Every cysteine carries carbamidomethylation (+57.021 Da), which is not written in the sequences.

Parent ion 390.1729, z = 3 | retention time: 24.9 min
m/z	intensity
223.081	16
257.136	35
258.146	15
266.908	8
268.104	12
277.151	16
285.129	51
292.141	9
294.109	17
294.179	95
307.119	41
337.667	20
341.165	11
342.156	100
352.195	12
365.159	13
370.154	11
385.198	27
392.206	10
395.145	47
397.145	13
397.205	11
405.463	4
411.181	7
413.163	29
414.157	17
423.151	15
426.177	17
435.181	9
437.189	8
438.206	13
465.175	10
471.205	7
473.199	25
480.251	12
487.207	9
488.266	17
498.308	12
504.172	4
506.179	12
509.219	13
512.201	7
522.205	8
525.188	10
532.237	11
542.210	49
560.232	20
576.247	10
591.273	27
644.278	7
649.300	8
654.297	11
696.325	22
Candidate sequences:
1. FHGMSEADFK, probability 0.98
Modifications: none; Calculated mass: 1167.5019 Da; Precursor mass error: -4.3 ppm; Cleavages seen: 6 of 9; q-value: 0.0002; Source protein: Ubiquinol oxidase subunit 2 (qoxA, A0A0H3C994); Position in protein: 234-243; Species: Caulobacter vibrioides; Precursor neutral mass: 1167.497 Da; Residues whose order the peaks leave open: F1-H2, A7-D8, F9-K10
Annotated peaks: 342.156 [b3], 294.179 [y2], 285.129 [b2], 542.210 [b5-H2O], 257.136 [a2], 413.163 [int. HGMS], 591.273 [y5-H2O], 473.199 [b4], 696.325 [y6], 560.232 [b5], 277.151 [y2-NH3], 480.251 [y4], 532.237 [a5]

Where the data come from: Organism(s): Caulobacter vibrioides NA1000. Sample details: strain: NA1000; material: whole cells. The digesting enzyme was trypsin. For these measurements the instrument was timsTOF Pro.